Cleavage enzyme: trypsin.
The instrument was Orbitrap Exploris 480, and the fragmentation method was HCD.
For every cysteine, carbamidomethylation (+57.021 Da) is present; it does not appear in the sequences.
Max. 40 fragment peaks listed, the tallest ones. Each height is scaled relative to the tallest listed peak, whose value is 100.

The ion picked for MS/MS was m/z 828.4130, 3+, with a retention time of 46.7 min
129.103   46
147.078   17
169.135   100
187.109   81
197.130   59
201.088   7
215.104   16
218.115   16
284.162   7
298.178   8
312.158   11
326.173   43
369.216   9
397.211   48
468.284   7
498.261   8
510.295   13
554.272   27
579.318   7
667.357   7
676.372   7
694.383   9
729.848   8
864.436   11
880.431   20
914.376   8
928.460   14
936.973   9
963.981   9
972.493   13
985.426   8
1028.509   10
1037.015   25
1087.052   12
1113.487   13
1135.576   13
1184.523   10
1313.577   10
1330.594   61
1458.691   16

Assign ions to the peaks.
y1 at 147.078 | int(VP-CO) at 169.135 | a2 at 187.109 | int(VP) at 197.130 | y2-NH3 at 201.088 | b2 at 215.104 | y2 at 218.115 | a3 at 284.162 | b3 at 312.158 | int(PVE) at 326.173 | int(PVEA) at 397.211 | int(PVEAL) at 510.295 | y5 at 554.272 | y6 at 667.357 | y12^2 at 729.848 | y15^2 at 880.431 | y16-NH3^2 at 928.460 | y16^2 at 936.973 | y17-NH3^2 at 963.981 | y17^2 at 972.493 | y18-NH3^2 at 1028.509 | y18^2 at 1037.015 | y11-NH3 at 1313.577 | y11 at 1330.594 | y12 at 1458.691

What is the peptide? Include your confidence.
DVPVEALTTVKPYCNEIHAQAQ
Posterior probability: 99%

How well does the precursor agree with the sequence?
The calculated m/z is 828.4127, so the error is +0.4 ppm.